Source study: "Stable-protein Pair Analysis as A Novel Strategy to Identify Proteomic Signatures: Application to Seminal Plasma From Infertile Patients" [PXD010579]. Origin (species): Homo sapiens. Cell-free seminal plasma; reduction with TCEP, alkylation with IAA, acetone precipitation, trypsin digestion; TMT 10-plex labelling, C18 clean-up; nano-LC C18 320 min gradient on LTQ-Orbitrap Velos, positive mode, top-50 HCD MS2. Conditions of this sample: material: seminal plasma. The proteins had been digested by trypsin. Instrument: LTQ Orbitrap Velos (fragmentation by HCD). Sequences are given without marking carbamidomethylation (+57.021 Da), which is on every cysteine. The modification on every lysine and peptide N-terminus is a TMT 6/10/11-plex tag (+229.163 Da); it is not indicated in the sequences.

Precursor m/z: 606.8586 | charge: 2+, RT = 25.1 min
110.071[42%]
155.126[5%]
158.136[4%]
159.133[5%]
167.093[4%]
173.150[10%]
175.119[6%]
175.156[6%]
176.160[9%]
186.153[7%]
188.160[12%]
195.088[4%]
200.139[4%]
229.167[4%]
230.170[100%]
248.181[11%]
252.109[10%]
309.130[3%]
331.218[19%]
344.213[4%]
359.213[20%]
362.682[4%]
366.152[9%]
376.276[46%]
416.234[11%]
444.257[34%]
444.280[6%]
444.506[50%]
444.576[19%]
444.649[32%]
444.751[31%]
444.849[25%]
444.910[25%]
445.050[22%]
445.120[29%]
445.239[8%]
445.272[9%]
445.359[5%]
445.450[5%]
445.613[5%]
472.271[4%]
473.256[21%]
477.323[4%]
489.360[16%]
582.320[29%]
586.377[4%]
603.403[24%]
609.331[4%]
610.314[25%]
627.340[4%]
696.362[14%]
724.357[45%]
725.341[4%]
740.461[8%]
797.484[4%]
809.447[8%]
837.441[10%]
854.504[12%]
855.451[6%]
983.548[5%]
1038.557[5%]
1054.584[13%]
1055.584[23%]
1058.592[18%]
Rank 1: EGGHNIK (0.99)
Mods: only the fixed ones | Molecular formula: C47[13C]8H91N13[15N]2O15 | Precursor error: -0.1 ppm | Intensity explained: 50% | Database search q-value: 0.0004 | Protein match: Serine protease inhibitor Kazal-type 2 (SPINK2, P20155) | Position in protein: 71-77 | Measured neutral mass: 1211.703 Da | Order not fixed by the main ion series: none
Ions assigned:
y1	376.276
y2	489.360
y3	603.403
y4	740.461
y5	797.484
y6	854.504
b1	359.213
b2	416.234
b3	473.256
b4	610.314
b5	724.357
b5^2+	362.682
b6	837.441
y3-NH3	586.377
a1	331.218
a4	582.320
a5	696.362
a6	809.447
GGH internal	252.109
GHN internal	309.130
GGHN internal	366.152
H immonium	110.071
whole tag	230.170